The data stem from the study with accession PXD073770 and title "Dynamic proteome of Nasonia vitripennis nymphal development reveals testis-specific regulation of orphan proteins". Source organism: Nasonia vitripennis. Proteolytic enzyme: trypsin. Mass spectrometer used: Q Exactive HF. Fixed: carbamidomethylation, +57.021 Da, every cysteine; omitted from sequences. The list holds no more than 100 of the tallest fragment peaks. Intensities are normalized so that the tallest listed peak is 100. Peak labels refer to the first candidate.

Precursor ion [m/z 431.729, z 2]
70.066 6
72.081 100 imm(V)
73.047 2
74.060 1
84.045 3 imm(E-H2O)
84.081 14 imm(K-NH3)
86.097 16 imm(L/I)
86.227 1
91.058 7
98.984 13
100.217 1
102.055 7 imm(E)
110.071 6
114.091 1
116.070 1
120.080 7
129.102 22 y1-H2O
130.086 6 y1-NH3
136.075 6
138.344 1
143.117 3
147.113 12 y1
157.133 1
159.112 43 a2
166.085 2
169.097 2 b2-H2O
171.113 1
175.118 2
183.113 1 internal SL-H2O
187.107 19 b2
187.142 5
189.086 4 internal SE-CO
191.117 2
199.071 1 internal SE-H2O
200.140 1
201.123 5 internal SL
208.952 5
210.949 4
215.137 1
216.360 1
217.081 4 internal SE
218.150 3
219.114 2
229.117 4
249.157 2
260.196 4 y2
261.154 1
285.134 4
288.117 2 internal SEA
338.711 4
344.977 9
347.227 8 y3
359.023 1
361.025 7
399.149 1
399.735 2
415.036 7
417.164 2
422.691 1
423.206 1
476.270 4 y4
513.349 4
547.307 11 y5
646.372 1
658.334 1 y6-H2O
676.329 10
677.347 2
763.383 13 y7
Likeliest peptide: VSEAESLK
Match confidence: high, 99%
PTMs: none
Calculated mass: 861.4444 Da
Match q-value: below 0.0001
Residues whose order the peaks leave open: none